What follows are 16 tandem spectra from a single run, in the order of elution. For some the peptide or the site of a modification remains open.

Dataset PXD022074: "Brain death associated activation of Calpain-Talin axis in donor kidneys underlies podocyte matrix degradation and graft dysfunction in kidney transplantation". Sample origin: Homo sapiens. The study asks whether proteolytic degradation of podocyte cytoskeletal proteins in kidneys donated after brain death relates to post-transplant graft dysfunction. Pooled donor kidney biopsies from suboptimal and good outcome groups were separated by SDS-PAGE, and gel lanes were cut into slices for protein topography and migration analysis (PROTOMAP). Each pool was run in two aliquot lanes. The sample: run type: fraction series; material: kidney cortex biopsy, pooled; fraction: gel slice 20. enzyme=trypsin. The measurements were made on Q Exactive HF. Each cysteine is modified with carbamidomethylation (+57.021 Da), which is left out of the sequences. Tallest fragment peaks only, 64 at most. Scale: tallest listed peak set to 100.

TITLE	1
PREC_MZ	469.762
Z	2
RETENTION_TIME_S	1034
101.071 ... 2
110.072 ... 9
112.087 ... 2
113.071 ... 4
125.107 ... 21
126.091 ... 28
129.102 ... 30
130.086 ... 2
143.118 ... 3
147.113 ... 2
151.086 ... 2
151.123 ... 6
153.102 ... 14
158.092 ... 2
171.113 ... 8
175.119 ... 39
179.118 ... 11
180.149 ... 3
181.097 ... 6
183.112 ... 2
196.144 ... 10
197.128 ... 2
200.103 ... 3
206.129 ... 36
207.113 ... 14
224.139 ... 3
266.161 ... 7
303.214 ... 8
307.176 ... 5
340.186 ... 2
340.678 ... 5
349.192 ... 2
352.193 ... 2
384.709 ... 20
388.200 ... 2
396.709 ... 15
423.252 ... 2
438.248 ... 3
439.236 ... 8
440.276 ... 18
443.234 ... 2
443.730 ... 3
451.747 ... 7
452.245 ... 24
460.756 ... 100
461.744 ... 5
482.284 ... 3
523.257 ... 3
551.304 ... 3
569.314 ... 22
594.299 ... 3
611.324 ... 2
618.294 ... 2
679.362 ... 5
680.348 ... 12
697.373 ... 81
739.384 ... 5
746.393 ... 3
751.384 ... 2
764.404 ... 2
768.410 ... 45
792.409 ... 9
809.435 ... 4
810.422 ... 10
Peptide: (ac)-KAQEHKR, 0.90
Modified residues: acetylation on the N-terminus
Theoretical neutral mass: 937.5094 Da
Share of listed intensity explained: 57%
Cleavages seen: 6 of 6
From protein: Transgelin (TAGLN, Q01995)
Protein positions: 155-161
Fragment ions: 175.119 (y_1 +R); 303.214 (y_2 +K); 440.276 (y_3 +H); 569.314 (y_4 +E); 697.373 (y_5 +Q); 349.192 (y_5(2+)); 768.410 (y_6 +A); 384.709 (y_6(2+)); 171.113 (b_1 +(ac)-K); 764.404 (b_6); 158.092 (y_1-NH3); 551.304 (y_4-H2O); 679.362 (y_5-H2O); 680.348 (y_5-NH3); 340.186 (y_5-H2O(2+)); 340.678 (y_5-NH3(2+)); 751.384 (y_6-NH3); 224.139 (b_2-H2O); 618.294 (b_5-H2O); 746.393 (b_6-H2O); 143.118 (a_1); 460.756 (parent-H2O(2+)); 200.103 (internal AQ); 266.161 (internal HK); 101.071 (imm. Q); 110.072 (imm. H); 112.087 (imm. R-NH3)

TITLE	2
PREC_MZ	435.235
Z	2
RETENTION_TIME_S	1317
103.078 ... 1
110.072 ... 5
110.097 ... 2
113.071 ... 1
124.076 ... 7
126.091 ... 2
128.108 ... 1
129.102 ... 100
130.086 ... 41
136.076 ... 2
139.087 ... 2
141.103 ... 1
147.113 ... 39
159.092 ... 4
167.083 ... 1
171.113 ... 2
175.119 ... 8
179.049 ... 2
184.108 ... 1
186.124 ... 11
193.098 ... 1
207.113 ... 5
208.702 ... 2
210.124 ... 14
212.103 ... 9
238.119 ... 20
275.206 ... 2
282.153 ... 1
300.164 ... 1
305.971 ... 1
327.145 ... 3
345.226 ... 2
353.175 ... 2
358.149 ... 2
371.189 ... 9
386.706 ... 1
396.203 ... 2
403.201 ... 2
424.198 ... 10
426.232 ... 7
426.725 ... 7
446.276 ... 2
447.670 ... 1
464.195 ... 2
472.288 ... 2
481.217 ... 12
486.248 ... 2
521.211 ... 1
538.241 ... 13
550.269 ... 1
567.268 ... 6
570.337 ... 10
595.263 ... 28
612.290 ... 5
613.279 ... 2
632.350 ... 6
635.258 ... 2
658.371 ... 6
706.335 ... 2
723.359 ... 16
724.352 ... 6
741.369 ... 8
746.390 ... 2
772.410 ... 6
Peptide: (+26)-PNWGGGKK, 0.90
Modified residues: an acetaldehyde adduct on the N-terminus
Theoretical neutral mass: 868.4555 Da
Share of listed intensity explained: 74%
Cleavages seen: 7 of 7
From protein: Cysteine and glycine-rich protein 1 (CSRP1, P21291)
Protein positions: 2-9
Fragment ions: 147.113 (y_1 +K); 275.206 (y_2 +K); 446.276 (y_5 +GGG); 632.350 (y_6 +W); 746.390 (y_7 +N); 124.076 (b_1 +(+26)-P); 238.119 (b_2 +N); 424.198 (b_3 +W); 481.217 (b_4 +G); 538.241 (b_5 +G); 595.263 (b_6 +G); 723.359 (b_7 +K); 129.102 (y_1-H2O); 130.086 (y_1-NH3); 464.195 (b_4-NH3); 521.211 (b_5-NH3); 706.335 (b_7-NH3); 353.175 (b_7-H2O(2+)); 210.124 (a_2); 396.203 (a_3); 567.268 (a_6); 426.232 (parent-H2O(2+)); 426.725 (parent-NH3(2+)); 186.124 (internal GK); 358.149 (internal NWG); 159.092 (imm. W)

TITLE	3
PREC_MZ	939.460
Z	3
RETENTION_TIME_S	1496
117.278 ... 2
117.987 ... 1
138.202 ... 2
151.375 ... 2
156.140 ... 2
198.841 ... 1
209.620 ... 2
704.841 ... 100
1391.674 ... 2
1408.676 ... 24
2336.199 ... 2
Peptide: unknown

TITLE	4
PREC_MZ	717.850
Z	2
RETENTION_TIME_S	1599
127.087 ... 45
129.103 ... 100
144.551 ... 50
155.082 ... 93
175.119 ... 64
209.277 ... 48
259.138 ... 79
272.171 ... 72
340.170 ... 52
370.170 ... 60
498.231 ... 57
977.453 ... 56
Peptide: (+26)-GASQAGMTGYGRPR, 0.40
Fragment ions: 175.119 (y_1 +R); 272.171 (y_2 +P); 155.082 (b_2 +(+26)-GA); 370.170 (b_4 +SQ); 498.231 (b_6 +AG); 977.453 (y_9-NH3); 127.087 (a_2)

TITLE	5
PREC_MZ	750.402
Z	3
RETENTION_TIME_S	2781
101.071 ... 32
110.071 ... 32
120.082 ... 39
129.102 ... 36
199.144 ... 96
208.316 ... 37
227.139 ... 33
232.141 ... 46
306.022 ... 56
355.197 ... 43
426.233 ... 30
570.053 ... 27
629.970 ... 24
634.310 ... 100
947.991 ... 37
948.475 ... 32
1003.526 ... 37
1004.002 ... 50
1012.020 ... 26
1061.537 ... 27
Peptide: (ac)-ALQALQQEHKAEIITVSDGR, 0.40
Fragment ions: 232.141 (y_2 +GR); 634.310 (y_6); 947.991 (y_17(2+)); 1012.020 (y_18(2+) +Q); 227.139 (b_2 +(ac)-AL); 355.197 (b_3 +Q); 426.233 (b_4 +A); 1061.537 (b_9); 1003.526 (y_18-NH3(2+)); 199.144 (a_2); 101.071 (imm. Q); 110.071 (imm. H)

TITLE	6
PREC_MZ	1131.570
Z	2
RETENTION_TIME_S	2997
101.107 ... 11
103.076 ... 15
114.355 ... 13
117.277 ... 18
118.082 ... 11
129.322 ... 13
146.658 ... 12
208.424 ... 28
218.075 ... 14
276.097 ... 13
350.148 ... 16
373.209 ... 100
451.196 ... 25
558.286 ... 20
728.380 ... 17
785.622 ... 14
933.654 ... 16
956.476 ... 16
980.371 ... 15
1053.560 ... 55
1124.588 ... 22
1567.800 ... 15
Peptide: WYTMLANEKAPVEGIGQPEK isolated at M+1, 0.80; or WYTMLAN(deam)EKAPVEGIGQPEK, 0.10
From protein: SPRY domain-containing protein 4 (SPRYD4, Q8WW59)
Protein positions: 131-150
Fragment ions, assuming the first: 373.209 (y_3 +PEK); 558.286 (y_5 +GQ); 1053.560 (y_10); 1124.588 (y_11 +A); 350.148 (b_2 +WY); 451.196 (b_3 +T); 101.107 (imm. K)

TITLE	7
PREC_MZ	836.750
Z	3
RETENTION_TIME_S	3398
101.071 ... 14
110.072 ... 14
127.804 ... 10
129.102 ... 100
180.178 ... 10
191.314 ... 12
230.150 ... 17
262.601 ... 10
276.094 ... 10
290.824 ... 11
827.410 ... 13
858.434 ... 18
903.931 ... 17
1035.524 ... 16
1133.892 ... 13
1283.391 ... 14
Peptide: unknown

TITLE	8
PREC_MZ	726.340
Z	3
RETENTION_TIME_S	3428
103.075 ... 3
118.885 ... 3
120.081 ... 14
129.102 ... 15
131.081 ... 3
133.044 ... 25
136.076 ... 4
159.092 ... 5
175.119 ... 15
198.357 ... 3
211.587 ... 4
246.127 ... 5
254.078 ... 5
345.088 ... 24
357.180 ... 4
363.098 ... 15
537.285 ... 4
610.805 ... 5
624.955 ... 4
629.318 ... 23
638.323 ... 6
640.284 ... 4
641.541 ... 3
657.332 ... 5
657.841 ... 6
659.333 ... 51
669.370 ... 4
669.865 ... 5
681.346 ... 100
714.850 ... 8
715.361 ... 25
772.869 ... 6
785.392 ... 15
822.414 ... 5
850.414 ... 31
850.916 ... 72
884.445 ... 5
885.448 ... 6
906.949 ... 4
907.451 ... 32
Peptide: DSCIGVDDRSWVFTYAQR isolated at M+2, 0.99
Modified residues: only the fixed ones
Theoretical neutral mass: 2173.9851 Da
Share of listed intensity explained: 50%
Cleavages seen: 9 of 17
From protein: SPRY domain-containing protein 4 (SPRYD4, Q8WW59)
Protein positions: 112-129
Fragment ions: 175.119 (y_1 +R); 537.285 (y_4 +YAQ); 638.323 (y_5 +T); 785.392 (y_6 +F); 884.445 (y_7 +V); 657.332 (y_10(2+) +RSW); 714.850 (y_11(2+) +D); 850.414 (y_14(2+) +GVD); 906.949 (y_15(2+) +I); 363.098 (b_3 +DSC); 345.088 (b_3-H2O); 120.081 (imm. F); 133.044 (imm. C(cam)); 136.076 (imm. Y); 159.092 (imm. W); 850.916 (y_14(2+) M+1); 885.448 (y_7 M+1); 907.451 (y_15(2+) M+1)

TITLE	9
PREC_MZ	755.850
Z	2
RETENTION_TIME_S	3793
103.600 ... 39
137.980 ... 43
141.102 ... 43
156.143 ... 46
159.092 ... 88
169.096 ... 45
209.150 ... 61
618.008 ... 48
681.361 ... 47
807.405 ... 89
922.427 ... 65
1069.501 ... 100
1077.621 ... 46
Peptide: APSWFDTGLSE(me)MR, 0.30
Fragment ions: 807.405 (y_7); 922.427 (y_8 +D); 1069.501 (y_9 +F); 169.096 (b_2 +AP); 141.102 (a_2); 159.092 (imm. W)

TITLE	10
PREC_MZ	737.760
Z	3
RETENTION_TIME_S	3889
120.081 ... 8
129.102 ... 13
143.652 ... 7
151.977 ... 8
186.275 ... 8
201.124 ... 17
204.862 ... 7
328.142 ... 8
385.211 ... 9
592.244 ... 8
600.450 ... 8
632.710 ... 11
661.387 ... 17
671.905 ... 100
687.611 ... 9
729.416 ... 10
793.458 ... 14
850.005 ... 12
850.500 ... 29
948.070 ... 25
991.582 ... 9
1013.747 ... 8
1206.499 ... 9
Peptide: DISPVLKDPASFRAAIGLLAR isolated at M+1, 0.90
Modified residues: none
Theoretical neutral mass: 2209.2583 Da
Share of listed intensity explained: 68%
Cleavages seen: 6 of 20
From protein: Adenine phosphoribosyltransferase (APRT, P07741)
Protein positions: 28-48
Fragment ions: 671.905 (y_13(2+)); 729.416 (y_14(2+) +D); 793.458 (y_15(2+) +K); 850.005 (y_16(2+) +L); 948.070 (y_18(2+) +PV); 991.582 (y_19(2+) +S); 661.387 (y_19(3+)); 201.124 (a_2); 120.081 (imm. F); 850.500 (y_16(2+) M+1)

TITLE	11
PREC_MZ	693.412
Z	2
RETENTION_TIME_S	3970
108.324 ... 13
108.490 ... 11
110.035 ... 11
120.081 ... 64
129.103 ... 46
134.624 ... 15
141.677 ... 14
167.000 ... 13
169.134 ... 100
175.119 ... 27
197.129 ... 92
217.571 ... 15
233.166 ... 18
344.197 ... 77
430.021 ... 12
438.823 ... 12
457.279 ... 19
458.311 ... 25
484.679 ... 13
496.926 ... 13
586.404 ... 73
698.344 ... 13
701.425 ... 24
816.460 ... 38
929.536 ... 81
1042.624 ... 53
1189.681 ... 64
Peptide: (+26)-GLFIIDDKGILR, 0.85
Modified residues: an acetaldehyde adduct on the N-terminus
Theoretical neutral mass: 1384.8078 Da
Share of listed intensity explained: 77%
Cleavages seen: 8 of 11
Fragment ions: 175.119 (y_1 +R); 458.311 (y_4 +GIL); 586.404 (y_5 +K); 701.425 (y_6 +D); 816.460 (y_7 +D); 929.536 (y_8 +I); 1042.624 (y_9 +I); 1189.681 (y_10 +F); 197.129 (b_2 +(+26)-GL); 344.197 (b_3 +F); 457.279 (b_4 +I); 169.134 (a_2); 120.081 (imm. F)

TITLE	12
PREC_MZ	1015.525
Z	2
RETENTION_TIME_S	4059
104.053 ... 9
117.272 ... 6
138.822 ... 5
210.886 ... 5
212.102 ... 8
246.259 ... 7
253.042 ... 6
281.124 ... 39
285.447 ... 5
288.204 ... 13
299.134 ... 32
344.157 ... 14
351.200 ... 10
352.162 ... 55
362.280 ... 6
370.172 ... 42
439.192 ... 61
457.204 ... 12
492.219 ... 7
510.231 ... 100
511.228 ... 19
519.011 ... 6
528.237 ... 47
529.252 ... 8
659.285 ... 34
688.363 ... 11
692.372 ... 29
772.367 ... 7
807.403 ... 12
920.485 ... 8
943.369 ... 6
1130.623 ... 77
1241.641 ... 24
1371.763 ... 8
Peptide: (+26)-AGGSASAMLQPLLDNQVGFK, 0.90
Modified residues: an acetaldehyde adduct on the N-terminus
Theoretical neutral mass: 2029.0303 Da
Share of listed intensity explained: 83%
Cleavages seen: 12 of 19
From protein: Proteasome subunit beta type-1 (PSMB1, P20618)
Protein positions: 165-184
Fragment ions: 351.200 (y_3 +GFK); 692.372 (y_6 +NQV); 807.403 (y_7 +D); 920.485 (y_8 +L); 1130.623 (y_10 +PL); 1371.763 (y_12 +LQ); 212.102 (b_3 +(+26)-AGG); 299.134 (b_4 +S); 370.172 (b_5 +A); 457.204 (b_6 +S); 528.237 (b_7 +A); 659.285 (b_8 +M); 772.367 (b_9 +L); 1241.641 (y_11-NH3); 281.124 (b_4-H2O); 352.162 (b_5-H2O); 439.192 (b_6-H2O); 510.231 (b_7-H2O); 104.053 (imm. M)

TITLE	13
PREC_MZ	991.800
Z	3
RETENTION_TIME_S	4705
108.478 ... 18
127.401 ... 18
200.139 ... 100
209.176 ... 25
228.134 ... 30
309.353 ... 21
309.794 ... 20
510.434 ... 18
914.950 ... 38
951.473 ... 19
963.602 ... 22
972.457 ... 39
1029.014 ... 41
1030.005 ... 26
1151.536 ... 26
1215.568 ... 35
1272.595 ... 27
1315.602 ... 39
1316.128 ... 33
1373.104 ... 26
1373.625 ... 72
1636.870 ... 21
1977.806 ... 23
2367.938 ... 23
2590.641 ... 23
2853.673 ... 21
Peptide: none found

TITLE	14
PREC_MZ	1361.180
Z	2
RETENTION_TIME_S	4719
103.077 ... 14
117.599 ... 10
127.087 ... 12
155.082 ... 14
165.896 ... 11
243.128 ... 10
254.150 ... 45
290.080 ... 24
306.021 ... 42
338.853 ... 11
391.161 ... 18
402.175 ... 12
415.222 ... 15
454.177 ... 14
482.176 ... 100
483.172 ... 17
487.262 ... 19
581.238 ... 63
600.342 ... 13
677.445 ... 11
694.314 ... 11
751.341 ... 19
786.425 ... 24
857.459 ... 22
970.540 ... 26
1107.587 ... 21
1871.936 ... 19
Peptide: LGCEVLGVSVDSQFTHLAWINTPR with a sodium ion in place of a proton (+21.982 Da) (unlocalised), 0.40
Fragment ions: 487.262 (y_4); 600.342 (y_5 +I); 786.425 (y_6 +W); 857.459 (y_7 +A); 970.540 (y_8 +L); 1107.587 (y_9 +H); 1871.936 (y_16); 482.176 (b_4); 581.238 (b_5 +V); 694.314 (b_6 +L); 751.341 (b_7 +G)

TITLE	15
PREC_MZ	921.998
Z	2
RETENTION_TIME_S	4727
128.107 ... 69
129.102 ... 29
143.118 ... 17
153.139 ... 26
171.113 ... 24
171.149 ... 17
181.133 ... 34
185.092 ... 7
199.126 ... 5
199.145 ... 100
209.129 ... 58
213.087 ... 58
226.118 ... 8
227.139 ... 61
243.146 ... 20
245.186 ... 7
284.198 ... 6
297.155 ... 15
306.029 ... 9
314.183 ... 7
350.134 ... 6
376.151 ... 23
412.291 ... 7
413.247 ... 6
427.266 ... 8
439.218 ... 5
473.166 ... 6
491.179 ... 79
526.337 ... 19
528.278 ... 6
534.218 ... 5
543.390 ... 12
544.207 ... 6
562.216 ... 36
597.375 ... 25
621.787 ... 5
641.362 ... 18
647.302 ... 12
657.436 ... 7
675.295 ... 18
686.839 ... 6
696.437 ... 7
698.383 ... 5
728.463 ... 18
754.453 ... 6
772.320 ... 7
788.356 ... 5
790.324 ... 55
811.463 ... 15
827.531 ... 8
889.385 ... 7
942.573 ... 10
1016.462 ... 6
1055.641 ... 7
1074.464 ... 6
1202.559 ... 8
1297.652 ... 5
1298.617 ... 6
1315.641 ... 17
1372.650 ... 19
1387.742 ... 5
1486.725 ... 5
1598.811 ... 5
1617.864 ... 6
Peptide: (ac)-LAPDYDALDVANKIGII, 0.85
Modified residues: acetylation on the N-terminus
Theoretical neutral mass: 1841.9775 Da
Share of listed intensity explained: 49%
Cleavages seen: 9 of 16
From protein: Large ribosomal subunit protein uL23 (RPL23A, P62750)
Protein positions: 140-156
Fragment ions: 245.186 (y_2 +II); 543.390 (y_5 +KIG); 657.436 (y_6 +N); 728.463 (y_7 +A); 827.531 (y_8 +V); 942.573 (y_9 +D); 1055.641 (y_10 +L); 227.139 (b_2 +(ac)-LA); 439.218 (b_4 +PD); 788.356 (b_7 +YDA); 1016.462 (b_9 +LD); 1598.811 (b_15); 284.198 (y_3-H2O); 1387.742 (y_13-NH3); 209.129 (b_2-H2O); 128.107 (a_1); 199.145 (a_2); 314.183 (internal ANK); 350.134 (internal YDA); 376.151 (internal PDY); 412.291 (internal KIGI); 427.266 (internal ANKI); 491.179 (internal PDYD); 562.216 (internal PDYDA)

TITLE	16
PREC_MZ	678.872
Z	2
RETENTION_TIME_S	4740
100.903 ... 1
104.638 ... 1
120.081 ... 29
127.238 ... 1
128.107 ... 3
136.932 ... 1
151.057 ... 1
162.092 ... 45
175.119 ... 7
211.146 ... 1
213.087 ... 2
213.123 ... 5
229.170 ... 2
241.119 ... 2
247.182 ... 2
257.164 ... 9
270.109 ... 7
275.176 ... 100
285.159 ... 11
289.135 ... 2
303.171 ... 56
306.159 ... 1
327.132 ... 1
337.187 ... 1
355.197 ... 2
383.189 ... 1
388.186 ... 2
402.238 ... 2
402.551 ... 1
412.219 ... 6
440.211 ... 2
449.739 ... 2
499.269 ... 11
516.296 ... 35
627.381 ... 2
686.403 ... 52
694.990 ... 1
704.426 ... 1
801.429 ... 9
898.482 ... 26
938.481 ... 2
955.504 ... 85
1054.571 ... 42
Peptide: (ac)-FLVGPDGIPIMR, 0.80
Fragment ions: 175.119 (y_1 +R); 306.159 (y_2 +M); 516.296 (y_4 +PI); 686.403 (y_6 +GI); 801.429 (y_7 +D); 898.482 (y_8 +P); 955.504 (y_9 +G); 1054.571 (y_10 +V); 303.171 (b_2 +(ac)-FL); 402.238 (b_3 +V); 289.135 (y_2-NH3); 499.269 (y_4-NH3); 285.159 (b_2-H2O); 162.092 (a_1); 275.176 (a_2); 211.146 (internal IP); 213.087 (internal PD); 270.109 (internal GPD); 327.132 (internal GPDG); 120.081 (imm. F)